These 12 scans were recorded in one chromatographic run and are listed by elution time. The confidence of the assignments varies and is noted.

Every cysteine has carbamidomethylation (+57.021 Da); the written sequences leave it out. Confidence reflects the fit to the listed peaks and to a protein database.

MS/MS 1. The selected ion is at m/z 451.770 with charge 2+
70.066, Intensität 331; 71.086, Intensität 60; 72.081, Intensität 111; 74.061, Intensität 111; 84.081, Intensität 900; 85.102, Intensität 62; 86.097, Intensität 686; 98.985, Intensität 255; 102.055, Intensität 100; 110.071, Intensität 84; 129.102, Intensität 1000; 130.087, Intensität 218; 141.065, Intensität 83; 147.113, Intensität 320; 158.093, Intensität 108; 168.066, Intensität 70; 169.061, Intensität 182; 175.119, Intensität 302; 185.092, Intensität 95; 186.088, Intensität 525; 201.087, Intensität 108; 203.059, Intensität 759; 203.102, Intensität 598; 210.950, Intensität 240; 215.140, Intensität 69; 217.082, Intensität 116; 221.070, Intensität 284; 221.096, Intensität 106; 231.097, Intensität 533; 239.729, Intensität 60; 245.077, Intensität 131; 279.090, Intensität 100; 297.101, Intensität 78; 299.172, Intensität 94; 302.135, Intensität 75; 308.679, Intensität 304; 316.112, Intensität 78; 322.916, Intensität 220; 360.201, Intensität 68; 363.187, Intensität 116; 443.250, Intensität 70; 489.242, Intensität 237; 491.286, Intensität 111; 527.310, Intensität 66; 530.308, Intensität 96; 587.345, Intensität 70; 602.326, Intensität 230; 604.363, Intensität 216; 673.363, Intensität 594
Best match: ANLLKSEK, probability 85%
Matched intensity: 41%
Precursor neutral mass: 901.525 Da
Fragment assignments:
m/z 84.081: imm(K-NH3)
m/z 86.097: imm(L/I)
m/z 102.055: imm(E)
m/z 129.102: y_1-H2O
m/z 130.087: y_1-NH3
m/z 147.113: y_1
m/z 158.093: a_2
m/z 169.061: b_2-NH3
m/z 186.088: b_2
m/z 299.172: b_3
m/z 363.187: y_3
m/z 443.250: parent-NH3^2
m/z 491.286: y_4
m/z 587.345: y_5-NH3
m/z 604.363: y_5

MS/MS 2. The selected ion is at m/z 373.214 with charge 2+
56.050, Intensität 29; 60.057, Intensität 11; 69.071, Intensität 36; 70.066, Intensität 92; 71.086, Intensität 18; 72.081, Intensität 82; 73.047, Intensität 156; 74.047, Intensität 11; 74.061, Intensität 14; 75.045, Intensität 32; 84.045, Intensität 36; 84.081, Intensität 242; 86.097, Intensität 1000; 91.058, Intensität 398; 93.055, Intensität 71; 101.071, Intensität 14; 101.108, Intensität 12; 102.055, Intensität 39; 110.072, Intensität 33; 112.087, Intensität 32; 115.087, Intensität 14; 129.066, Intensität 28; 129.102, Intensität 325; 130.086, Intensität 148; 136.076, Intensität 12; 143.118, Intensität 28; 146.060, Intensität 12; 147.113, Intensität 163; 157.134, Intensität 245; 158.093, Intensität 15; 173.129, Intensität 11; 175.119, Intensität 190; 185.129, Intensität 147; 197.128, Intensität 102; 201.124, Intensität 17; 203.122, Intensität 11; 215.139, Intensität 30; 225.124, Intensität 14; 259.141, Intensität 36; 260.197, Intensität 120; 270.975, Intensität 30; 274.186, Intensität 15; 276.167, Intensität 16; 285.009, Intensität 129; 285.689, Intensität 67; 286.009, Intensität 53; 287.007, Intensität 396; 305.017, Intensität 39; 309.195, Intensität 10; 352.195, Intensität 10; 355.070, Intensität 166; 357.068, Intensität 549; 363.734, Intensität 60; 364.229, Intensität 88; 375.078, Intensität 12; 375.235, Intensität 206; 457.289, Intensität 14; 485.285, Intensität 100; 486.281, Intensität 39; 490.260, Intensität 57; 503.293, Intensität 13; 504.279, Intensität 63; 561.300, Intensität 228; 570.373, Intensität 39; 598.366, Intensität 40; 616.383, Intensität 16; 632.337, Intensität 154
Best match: IAADVTR, probability 95%
Matched intensity: 37%
Precursor neutral mass: 744.413 Da
Fragment assignments:
m/z 72.081: imm(V)
m/z 74.061: imm(T)
m/z 86.097: imm(L/I)
m/z 112.087: imm(R-NH3)
m/z 157.134: a_2
m/z 158.093: y_1-NH3
m/z 175.119: y_1
m/z 185.129: b_2
m/z 259.141: y_2-NH3
m/z 276.167: y_2
m/z 375.235: y_3
m/z 490.260: y_4
m/z 561.300: y_5
m/z 632.337: y_6

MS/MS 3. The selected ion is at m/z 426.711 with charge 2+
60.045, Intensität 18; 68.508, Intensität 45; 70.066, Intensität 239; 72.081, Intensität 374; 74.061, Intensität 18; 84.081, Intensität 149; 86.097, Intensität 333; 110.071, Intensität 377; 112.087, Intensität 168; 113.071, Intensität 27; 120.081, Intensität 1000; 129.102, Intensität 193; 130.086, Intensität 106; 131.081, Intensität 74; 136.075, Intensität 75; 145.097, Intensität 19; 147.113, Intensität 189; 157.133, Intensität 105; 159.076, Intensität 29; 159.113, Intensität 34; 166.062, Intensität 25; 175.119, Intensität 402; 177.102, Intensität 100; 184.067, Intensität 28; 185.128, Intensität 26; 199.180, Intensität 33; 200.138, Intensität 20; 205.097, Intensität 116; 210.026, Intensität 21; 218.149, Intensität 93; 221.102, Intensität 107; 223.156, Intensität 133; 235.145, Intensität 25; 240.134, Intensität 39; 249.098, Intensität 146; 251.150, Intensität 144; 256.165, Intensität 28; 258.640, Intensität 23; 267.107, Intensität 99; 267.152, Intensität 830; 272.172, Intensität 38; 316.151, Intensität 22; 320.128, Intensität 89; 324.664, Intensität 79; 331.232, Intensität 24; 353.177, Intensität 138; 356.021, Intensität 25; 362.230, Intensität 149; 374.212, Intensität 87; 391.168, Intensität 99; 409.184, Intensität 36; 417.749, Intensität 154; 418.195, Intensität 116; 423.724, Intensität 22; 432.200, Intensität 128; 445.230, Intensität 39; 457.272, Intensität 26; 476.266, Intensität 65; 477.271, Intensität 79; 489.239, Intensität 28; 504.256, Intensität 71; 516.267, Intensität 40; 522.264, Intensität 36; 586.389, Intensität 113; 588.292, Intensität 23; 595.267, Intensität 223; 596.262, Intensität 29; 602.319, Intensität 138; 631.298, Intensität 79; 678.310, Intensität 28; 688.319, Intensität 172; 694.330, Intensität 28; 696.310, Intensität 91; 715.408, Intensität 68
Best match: FGDAMRR, probability 60%
Precursor neutral mass: 851.407 Da
Fragment assignments:
m/z 112.087: imm(R-NH3)
m/z 120.081: imm(F)
m/z 175.119: y_1
m/z 177.102: a_2
m/z 205.097: b_2
m/z 258.640: y_4-NH3^2
m/z 267.152: y_4^2
m/z 316.151: y_5-NH3^2
m/z 320.128: b_3
m/z 324.664: y_5^2
m/z 353.177: y_6^2
m/z 391.168: b_4
m/z 418.195: parent-NH3^2
m/z 445.230: y_3-NH3
m/z 516.267: y_4-NH3
m/z 631.298: y_5-NH3
m/z 678.310: b_6
m/z 688.319: y_6-NH3

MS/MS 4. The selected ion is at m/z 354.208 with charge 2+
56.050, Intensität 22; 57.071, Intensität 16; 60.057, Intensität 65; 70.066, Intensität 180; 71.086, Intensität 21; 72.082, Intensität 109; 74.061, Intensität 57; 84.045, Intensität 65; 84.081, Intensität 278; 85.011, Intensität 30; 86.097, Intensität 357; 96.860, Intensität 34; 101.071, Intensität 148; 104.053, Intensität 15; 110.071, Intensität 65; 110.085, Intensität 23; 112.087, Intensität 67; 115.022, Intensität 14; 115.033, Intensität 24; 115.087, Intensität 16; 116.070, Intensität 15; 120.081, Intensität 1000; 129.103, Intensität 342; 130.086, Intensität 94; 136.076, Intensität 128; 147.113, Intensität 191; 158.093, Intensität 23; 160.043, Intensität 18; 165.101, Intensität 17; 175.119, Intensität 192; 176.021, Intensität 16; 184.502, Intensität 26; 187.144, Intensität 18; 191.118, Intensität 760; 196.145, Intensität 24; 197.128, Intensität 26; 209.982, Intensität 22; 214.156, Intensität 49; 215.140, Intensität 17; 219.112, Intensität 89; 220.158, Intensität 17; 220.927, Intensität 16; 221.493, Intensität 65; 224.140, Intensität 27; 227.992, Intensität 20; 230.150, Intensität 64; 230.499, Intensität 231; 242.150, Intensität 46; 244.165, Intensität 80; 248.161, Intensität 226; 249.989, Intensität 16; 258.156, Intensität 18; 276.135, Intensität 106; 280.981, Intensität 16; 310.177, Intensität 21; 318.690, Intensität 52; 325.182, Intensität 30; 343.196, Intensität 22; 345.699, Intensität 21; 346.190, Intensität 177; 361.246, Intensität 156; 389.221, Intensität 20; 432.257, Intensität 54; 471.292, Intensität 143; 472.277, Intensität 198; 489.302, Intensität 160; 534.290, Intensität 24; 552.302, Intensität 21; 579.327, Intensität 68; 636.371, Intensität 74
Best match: unassigned
Precursor neutral mass: 706.401 Da

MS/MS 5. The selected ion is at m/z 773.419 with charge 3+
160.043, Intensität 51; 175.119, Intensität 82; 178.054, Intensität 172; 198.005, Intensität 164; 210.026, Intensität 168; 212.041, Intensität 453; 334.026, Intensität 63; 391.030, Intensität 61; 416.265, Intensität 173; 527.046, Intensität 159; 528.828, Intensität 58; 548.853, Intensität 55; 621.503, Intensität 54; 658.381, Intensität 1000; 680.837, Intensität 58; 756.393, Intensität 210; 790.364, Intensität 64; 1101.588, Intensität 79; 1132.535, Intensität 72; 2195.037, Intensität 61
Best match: no reliable match
Precursor neutral mass: 2317.235 Da

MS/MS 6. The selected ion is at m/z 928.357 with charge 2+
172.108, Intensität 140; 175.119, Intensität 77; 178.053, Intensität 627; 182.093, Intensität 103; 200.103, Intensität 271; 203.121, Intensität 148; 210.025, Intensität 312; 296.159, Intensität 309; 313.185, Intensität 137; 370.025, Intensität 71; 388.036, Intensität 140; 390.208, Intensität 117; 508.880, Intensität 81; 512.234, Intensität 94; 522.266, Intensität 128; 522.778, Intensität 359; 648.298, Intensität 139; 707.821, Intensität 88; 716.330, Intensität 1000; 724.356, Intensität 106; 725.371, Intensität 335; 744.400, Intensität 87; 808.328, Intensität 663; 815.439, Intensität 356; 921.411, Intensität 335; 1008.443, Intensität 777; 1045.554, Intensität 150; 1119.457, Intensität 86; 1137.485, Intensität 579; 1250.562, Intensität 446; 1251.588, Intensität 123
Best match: unassigned
Precursor neutral mass: 1854.699 Da

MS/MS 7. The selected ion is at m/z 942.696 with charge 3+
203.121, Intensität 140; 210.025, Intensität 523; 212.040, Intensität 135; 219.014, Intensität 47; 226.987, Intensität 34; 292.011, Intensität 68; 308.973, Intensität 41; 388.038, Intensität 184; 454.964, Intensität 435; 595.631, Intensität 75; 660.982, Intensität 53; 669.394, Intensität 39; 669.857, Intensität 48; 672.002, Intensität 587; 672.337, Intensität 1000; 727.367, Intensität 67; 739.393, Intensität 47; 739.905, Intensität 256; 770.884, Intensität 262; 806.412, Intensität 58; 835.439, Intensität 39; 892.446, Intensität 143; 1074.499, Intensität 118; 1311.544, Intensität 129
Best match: no confident match
Precursor neutral mass: 2825.066 Da

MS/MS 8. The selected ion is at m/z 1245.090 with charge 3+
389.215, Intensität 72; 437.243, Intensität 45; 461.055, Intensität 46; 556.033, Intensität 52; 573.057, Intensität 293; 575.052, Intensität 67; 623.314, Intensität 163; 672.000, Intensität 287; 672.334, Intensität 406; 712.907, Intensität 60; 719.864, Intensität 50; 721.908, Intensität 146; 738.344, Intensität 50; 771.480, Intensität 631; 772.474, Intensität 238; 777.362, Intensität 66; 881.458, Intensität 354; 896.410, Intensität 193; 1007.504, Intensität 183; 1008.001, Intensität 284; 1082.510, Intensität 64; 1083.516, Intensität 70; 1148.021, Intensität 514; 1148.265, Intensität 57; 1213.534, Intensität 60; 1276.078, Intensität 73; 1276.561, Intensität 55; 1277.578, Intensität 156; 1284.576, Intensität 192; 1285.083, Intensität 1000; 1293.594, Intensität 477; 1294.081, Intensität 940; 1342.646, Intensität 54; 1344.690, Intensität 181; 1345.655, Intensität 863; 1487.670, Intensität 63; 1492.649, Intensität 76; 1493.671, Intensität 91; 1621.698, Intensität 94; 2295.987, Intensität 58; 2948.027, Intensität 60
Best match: unknown
Precursor neutral mass: 3732.248 Da

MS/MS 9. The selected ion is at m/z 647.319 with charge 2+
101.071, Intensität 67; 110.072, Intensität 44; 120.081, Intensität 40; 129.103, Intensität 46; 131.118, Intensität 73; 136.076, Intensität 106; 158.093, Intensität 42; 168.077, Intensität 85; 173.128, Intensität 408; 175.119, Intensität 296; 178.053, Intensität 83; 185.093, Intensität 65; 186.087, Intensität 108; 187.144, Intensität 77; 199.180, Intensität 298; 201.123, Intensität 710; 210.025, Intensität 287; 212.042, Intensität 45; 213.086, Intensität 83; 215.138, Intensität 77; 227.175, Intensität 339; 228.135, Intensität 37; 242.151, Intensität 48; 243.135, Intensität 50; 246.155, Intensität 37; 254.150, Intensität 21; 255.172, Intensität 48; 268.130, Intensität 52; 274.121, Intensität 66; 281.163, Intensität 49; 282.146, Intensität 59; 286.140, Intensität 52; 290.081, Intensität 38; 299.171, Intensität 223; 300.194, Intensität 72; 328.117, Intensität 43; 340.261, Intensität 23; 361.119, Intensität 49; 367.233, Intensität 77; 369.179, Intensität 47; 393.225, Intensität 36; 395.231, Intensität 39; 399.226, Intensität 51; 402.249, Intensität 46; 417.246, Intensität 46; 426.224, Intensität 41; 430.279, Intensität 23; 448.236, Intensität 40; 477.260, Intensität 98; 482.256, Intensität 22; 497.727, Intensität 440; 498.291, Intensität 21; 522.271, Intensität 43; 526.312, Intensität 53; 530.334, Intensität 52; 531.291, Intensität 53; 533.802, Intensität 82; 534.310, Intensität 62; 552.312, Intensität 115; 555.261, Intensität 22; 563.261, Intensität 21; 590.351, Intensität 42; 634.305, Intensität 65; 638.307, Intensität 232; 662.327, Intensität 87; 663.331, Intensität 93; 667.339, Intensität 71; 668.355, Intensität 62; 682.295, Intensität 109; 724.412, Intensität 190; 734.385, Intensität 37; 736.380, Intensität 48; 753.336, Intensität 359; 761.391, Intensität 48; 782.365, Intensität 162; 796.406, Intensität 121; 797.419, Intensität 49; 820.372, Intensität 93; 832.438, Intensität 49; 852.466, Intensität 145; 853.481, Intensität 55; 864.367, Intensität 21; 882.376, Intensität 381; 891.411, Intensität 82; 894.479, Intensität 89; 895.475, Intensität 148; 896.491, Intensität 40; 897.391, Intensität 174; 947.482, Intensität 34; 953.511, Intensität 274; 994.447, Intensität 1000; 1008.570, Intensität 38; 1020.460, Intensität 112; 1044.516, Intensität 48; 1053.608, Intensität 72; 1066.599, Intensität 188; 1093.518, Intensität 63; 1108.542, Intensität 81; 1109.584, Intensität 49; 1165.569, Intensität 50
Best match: QGLLEACEFAR, probability 99%
Matched intensity: 22%
Precursor neutral mass: 1292.623 Da
Fragment assignments:
m/z 101.071: a_1
m/z 120.081: imm(F)
m/z 158.093: a_2
m/z 168.077: b_2-H2O
m/z 175.119: y_1
m/z 186.087: b_2
m/z 246.155: y_2
m/z 281.163: b_3-H2O
m/z 282.146: b_3-NH3
m/z 299.171: b_3
m/z 361.119: internal-EAC
m/z 393.225: y_3
m/z 395.231: b_4-NH3
m/z 522.271: y_4
m/z 638.307: parent-H2O^2
m/z 682.295: y_5
m/z 753.336: y_6
m/z 864.367: y_7-H2O
m/z 882.376: y_7
m/z 1108.542: y_9
m/z 1165.569: y_10
Likely also present: SLVPDDDYLTR (2+, m/z 647.32): b_2 201.123, b_3 300.194, y_4 552.312, y_5 667.339, y_6 782.365, y_7 897.391, y_8 994.447, y_9 1093.518

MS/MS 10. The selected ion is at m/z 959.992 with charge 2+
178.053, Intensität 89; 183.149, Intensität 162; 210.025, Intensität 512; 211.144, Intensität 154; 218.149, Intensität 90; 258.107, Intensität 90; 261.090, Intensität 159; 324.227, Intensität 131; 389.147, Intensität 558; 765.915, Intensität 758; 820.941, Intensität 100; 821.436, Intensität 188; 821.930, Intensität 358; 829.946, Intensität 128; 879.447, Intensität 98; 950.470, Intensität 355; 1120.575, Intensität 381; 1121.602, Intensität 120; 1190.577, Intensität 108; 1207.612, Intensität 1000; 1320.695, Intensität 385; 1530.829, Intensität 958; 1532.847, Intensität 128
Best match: QVEFARIEFISM[+15.9949]YAAK, probability 60%
Precursor neutral mass: 1917.969 Da
Fragment assignments:
m/z 218.149: y_2
m/z 1120.575: b_9
m/z 1320.695: b_11

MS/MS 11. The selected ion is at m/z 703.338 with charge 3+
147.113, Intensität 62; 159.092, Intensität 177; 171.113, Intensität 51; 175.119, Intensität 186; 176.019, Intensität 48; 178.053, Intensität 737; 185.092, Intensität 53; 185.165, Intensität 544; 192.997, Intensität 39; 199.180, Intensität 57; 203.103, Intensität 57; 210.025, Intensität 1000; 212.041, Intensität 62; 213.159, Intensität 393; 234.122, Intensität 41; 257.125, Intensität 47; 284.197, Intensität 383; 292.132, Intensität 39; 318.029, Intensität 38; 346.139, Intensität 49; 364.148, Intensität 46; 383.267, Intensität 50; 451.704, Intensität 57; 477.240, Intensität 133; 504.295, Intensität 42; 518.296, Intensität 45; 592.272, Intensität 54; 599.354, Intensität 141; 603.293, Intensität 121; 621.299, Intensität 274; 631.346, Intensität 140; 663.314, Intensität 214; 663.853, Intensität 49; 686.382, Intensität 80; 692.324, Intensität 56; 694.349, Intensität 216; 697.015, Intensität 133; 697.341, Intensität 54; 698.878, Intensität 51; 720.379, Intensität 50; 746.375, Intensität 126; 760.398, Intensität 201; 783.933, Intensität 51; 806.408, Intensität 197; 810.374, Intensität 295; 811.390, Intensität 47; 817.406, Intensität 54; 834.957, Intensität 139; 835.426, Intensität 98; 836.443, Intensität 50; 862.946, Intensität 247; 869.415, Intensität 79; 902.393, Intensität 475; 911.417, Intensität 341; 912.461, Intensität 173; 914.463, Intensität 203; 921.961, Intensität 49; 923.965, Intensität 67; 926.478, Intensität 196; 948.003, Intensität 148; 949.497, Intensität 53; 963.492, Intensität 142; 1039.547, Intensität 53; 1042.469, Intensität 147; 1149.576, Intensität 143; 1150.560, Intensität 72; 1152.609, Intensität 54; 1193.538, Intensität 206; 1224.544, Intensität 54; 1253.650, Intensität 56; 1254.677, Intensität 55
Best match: unknown
Precursor neutral mass: 2106.992 Da

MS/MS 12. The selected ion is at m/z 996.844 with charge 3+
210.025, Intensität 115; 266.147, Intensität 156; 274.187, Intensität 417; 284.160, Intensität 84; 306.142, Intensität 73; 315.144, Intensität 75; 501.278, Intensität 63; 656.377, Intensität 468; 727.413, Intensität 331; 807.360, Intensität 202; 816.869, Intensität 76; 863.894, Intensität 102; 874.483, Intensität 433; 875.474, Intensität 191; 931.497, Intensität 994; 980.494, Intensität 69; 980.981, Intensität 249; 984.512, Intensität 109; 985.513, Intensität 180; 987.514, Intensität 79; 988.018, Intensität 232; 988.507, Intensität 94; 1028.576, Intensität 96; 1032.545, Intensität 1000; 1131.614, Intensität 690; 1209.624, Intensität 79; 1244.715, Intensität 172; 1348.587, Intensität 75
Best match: no reliable match
Precursor neutral mass: 2987.510 Da

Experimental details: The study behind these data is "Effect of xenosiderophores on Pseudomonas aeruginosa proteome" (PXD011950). Source species: Pseudomonas aeruginosa PAO1. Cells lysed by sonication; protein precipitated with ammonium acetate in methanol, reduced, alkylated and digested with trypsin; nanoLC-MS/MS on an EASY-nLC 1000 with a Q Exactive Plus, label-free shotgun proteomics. The sample: strain: PAO1; material: cell lysate; medium: iron-starvation medium. Proteins were subjected to digestion with trypsin.